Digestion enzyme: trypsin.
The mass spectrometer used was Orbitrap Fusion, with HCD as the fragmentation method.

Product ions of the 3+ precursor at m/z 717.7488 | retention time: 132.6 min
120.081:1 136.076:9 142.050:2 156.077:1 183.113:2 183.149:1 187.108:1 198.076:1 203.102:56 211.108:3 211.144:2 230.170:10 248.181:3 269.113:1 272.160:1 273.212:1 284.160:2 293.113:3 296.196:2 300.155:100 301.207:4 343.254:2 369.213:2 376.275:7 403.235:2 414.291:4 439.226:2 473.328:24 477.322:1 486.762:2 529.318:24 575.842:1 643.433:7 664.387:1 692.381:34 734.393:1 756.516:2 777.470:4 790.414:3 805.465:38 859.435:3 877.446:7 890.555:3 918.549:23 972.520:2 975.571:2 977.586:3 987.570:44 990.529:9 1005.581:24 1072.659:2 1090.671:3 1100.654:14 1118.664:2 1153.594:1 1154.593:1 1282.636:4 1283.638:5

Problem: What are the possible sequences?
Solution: [+229.1629]-LSTSGDSLYEILGLPK[+229.1629]
Confidence in the match: very strong

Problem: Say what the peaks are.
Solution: 136.08 Imm-Y, 230.17 tag ion, 343.25 b1, 376.28 y1, 473.33 y2, 643.43 y4, 756.52 y5, 790.41 b6, 859.44 b7-H2O, 877.45 b7, 972.52 b8-H2O, 990.53 b8, 1153.59 b9, 1154.59 b9 M+1, 1282.64 b10, 1283.64 b10 M+1

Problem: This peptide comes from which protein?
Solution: DnaJ homolog subfamily C member 5 homolog (Csp, Q03751), residues 11 to 26 (shared; other genes: 1).

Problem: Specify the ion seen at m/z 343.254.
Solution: Peak m/z 343.254 -> b1: the first residue (L), charge 1+.

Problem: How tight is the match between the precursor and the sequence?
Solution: Expected m/z 717.7486; deviation +0.3 ppm.